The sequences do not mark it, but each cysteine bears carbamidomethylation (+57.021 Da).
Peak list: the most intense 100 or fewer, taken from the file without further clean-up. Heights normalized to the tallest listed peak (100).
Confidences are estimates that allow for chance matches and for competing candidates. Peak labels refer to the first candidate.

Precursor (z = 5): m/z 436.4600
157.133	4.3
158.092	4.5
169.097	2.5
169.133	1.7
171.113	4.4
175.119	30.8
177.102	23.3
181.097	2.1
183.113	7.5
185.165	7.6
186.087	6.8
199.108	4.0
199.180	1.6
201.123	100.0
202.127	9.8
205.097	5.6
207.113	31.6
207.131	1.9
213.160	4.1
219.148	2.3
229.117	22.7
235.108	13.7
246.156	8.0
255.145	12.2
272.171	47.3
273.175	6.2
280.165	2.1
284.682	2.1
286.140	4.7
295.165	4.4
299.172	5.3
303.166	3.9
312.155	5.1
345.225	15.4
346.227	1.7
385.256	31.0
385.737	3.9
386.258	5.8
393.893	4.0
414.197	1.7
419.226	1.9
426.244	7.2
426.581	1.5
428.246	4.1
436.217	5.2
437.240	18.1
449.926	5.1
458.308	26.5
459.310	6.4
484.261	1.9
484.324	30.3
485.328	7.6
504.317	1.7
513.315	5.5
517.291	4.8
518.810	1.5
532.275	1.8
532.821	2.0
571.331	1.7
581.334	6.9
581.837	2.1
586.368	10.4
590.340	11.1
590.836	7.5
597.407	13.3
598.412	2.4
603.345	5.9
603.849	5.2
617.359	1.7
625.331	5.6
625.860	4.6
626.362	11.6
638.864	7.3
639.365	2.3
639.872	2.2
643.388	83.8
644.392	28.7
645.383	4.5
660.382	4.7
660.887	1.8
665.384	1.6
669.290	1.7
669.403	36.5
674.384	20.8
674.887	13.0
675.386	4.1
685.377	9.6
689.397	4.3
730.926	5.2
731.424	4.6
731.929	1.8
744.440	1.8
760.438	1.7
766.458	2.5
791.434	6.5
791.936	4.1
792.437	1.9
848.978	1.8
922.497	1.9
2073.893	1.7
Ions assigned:
mz,ion
158.092,y1-NH3
175.119,y1
207.113,a2
235.108,b2
255.145,y2-NH3
272.171,y2
273.175,y2 isotope
312.155,internal PVD
385.256,y3
386.258,y3 isotope
484.324,y4
485.328,y4 isotope
532.275,b5
597.407,y5
598.412,y5 isotope
791.434,b15^2
791.936,b15^2 isotope
792.437,b15^2 2nd isotope
Best match: YAPTVKDKAKPVDPALVLPR (fairly confident)
Mods: none | Chemical formula: C101H168N26O27 | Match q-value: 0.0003 | Measured neutral mass: 2177.264 Da
Apparently also in the isolation window: DLGQLVAR [z=2] - b2 229.117, y2 246.156, b3 286.140, y3 345.225, b4 414.197, y4 458.308, y5 586.368, y6 643.388

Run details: Taxon: Caulobacter vibrioides. The sample: strain: NA1000 derivative; material: cells; extract: anti-FLAG co-immunoprecipitation after formaldehyde crosslinking. Protease used: trypsin. Acquisition: HCD on Q Exactive Plus.